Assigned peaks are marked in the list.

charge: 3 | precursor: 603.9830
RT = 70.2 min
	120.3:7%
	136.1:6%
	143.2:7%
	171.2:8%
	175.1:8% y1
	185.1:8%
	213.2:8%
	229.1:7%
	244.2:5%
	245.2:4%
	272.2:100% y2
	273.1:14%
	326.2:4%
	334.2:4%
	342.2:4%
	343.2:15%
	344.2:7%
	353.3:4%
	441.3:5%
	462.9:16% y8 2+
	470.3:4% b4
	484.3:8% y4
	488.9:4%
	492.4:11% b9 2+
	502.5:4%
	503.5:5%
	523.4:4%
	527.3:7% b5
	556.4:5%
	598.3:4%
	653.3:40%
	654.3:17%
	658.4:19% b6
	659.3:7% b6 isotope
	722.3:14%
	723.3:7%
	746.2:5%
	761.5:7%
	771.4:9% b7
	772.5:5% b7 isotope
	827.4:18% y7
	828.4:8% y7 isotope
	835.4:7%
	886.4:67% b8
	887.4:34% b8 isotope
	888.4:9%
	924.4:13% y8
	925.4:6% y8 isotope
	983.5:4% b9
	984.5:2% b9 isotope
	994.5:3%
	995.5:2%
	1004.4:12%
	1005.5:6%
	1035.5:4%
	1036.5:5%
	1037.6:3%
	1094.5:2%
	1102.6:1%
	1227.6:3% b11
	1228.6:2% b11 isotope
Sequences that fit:
  RLEAGMLDPPFVPDPR - high
Mods: none
Chemical formula: C81H128N22O23S
Monoisotopic mass: 1808.9243 Da
Precursor error: +1.6 ppm
Matched intensity: 55%
Cleavages seen: 10 of 15
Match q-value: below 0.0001
Protein: G protein-coupled receptor kinase 5 (Grk5, Q8VEB1)
Taxon: Mus musculus
Precursor neutral mass: 1808.927 Da

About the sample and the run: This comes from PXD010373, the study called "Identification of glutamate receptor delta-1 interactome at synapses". Biological source: Mus musculus. Experimental condition: strain: Swiss; material: brain synaptic membrane fraction; time: postnatal day 15; extract: immunoprecipitation, on-bead tryptic digest. Digestion: trypsin. Spectra were recorded on Orbitrap Fusion Lumos using HCD fragmentation. Fragments were measured at unit resolution, so match them within 0.5 m/z.